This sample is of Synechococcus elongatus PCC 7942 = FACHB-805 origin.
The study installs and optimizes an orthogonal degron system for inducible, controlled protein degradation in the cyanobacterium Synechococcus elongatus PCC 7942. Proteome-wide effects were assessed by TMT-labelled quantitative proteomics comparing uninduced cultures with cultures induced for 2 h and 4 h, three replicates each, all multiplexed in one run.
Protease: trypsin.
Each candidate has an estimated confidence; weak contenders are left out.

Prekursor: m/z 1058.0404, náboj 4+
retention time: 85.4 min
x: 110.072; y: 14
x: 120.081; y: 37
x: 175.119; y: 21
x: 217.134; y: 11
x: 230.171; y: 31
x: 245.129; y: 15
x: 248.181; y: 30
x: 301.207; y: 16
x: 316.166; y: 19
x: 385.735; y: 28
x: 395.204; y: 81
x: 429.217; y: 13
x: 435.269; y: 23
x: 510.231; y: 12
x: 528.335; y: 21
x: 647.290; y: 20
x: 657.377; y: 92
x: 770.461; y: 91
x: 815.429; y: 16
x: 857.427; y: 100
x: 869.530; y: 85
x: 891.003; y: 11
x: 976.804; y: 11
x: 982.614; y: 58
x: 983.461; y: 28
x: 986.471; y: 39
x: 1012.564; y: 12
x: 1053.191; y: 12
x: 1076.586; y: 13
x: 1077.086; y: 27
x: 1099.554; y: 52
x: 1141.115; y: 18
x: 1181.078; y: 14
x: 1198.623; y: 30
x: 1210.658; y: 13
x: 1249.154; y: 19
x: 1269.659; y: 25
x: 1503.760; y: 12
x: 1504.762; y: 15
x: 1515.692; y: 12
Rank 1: [+229.1629]-AAGVEIVLPFAPGRGDATAEQTDTESFAVLEPIHDGYR, probability 90%
Chemical formula: C185[13C]4H291N48[15N]O61; Error: +1.1 ppm; Intensity explained: 79%; Bond coverage: 17 of 37; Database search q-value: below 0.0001; Protein: Catalase-peroxidase (katG, Q31MN3); Neutral mass: 4228.132 Da; Residues whose order the peaks leave open: A2-V4, P9-E20, Q21-E25, S26-F27, P32-I33, G36-Y37
Annotation: imm(H) 110.072, imm(F) 120.081, y1 175.119, int PF-28 217.134, whole tag 230.171, int PF 245.129, b1 301.207, int PFA 316.166, y3 395.204, y7(2+) 429.217, y4 510.231, b4 528.335, y5 647.290, b5 657.377, b6 770.461, y7 857.427, b7 869.530, b8 982.614, y8 986.471, b20(2+) 1076.586, b20(2+) 13C 1077.086, y9 1099.554, y10 1198.623, y11 1269.659, y13 1503.760, y13 13C 1504.762